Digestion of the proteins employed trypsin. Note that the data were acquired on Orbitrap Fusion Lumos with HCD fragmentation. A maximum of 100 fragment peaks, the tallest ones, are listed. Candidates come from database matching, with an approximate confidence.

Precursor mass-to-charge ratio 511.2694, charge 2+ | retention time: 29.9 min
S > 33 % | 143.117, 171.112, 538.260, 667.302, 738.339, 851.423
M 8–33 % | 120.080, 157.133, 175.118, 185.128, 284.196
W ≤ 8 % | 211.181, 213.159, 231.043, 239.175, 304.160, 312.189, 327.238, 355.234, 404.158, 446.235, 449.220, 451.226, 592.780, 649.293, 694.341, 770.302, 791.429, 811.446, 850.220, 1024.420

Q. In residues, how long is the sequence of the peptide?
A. Residue count: 9.

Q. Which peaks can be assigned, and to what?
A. 175.118 y1, 304.160 y2, 451.226 y3, 538.260 y4, 667.302 y5, 738.339 y6, 851.423 y7, 171.112 b2, 284.196 b3, 355.234 b4, 649.293 y5-H2O, 143.117 a2, 327.238 a4, 157.133 int(LA-CO), 185.128 int(LA), 213.159 int(VL), 120.080 imm(F)

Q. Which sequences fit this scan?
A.
* AVLAESFER	0.99

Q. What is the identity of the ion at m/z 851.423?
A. m/z 851.423 represents y7, namely the last 7 residues (LAESFER), charge 1+.

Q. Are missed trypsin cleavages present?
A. None were missed.

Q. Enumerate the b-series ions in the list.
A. b2, b3 and b4.

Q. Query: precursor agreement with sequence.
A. With a calculated m/z of 511.2693, the error comes to +0.2 ppm.